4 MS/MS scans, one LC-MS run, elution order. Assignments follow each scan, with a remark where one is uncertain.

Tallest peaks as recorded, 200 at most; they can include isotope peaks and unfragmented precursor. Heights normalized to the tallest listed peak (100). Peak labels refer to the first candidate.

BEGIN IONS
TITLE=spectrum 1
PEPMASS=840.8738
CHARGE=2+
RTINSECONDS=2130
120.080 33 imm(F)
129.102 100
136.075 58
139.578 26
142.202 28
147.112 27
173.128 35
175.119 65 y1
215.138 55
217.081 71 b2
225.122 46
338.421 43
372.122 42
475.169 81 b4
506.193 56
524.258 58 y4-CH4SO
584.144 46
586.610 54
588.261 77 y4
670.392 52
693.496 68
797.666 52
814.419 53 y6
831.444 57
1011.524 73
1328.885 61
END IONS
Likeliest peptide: TDEEMFNLIHEM[Oxidation]R
Conf.: highly likely, 90%

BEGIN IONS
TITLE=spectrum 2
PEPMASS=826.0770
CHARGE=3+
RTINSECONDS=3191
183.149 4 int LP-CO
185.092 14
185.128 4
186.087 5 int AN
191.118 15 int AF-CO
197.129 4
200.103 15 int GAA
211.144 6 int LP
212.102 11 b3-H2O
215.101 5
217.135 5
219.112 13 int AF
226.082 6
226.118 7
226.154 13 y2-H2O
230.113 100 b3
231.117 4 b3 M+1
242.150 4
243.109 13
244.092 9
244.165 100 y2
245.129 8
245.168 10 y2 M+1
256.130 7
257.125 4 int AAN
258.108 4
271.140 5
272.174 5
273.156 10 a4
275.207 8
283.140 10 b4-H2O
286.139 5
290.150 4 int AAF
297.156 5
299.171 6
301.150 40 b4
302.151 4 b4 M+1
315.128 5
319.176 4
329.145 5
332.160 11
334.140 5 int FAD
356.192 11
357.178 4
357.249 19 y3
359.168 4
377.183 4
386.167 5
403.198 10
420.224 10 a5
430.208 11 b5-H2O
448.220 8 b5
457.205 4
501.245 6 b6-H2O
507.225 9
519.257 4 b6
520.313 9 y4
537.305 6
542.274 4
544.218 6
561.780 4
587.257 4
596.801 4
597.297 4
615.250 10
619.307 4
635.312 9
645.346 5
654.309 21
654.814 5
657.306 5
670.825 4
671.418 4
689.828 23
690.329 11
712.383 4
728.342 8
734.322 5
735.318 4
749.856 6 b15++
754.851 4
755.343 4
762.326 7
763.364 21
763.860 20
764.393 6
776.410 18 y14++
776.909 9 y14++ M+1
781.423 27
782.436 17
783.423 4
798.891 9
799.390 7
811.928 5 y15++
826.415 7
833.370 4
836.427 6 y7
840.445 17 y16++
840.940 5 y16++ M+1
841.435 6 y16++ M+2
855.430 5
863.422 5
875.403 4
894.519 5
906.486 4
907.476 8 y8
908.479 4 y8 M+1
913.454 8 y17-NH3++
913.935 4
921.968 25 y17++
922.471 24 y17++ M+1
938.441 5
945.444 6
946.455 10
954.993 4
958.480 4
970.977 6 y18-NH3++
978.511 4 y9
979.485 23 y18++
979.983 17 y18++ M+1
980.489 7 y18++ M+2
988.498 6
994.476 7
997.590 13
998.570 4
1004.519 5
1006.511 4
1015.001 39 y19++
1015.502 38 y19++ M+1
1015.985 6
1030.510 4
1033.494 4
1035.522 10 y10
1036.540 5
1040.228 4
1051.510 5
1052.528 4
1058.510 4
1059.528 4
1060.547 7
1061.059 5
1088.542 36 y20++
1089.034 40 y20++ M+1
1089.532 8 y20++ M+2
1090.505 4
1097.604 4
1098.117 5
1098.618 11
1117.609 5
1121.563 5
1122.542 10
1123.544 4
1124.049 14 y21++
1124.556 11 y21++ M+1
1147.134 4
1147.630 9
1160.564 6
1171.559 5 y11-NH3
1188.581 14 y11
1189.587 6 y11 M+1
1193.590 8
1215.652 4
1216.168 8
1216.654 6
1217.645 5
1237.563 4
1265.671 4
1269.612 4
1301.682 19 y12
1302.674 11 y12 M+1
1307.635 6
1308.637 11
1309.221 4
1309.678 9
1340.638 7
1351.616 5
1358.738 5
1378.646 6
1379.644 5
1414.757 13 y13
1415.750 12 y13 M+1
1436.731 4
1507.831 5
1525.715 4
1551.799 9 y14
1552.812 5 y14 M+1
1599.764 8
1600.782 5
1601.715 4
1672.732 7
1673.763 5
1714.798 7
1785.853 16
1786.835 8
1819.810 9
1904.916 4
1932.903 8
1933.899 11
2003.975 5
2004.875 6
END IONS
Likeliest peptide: TGAAFADYGAHIIH[Oxidation]GAANAMYLPK
Conf.: more likely than not, 70%
Alternatives: TGAAFADYGAHIIHGAANAM[Oxidation]YLPK (less likely, 25%)

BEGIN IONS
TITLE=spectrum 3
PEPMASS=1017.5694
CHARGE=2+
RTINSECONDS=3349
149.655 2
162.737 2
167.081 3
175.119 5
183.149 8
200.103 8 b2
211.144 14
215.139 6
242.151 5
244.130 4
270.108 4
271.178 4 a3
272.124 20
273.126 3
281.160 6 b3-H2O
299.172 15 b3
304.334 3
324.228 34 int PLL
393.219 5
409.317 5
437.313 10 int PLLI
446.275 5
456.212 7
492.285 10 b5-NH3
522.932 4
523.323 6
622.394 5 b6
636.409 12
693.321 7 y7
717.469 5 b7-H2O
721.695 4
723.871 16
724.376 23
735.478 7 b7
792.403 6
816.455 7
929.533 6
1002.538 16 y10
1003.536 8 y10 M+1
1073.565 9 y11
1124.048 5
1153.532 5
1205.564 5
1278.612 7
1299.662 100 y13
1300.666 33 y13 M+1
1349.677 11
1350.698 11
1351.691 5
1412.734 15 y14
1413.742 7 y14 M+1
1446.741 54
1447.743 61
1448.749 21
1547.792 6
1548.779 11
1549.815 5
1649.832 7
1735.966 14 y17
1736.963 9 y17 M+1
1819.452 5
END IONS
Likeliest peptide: QAVPLLIPEAPLVGTGMEAK
Conf.: highly likely, 90%

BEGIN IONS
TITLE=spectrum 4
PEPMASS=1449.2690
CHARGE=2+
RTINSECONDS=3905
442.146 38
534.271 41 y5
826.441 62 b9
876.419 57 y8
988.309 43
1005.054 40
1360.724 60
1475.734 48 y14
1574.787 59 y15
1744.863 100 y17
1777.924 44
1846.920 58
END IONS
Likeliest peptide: IPTPAGSTTILTAVVDGQVTVDQVNAAMK
Conf.: about even, 60%
Alternatives: something else (about even, 40%)

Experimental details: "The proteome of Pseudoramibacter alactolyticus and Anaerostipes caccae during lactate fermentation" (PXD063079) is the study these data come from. Species listed for the study: Anaerostipes caccae and Pseudoramibacter alactolyticus. Recorded for this sample: material: cells; time: mid-exponential phase. Protein digestion was performed with trypsin. The fragmentation method was HCD, and the measurements were made on Q Exactive.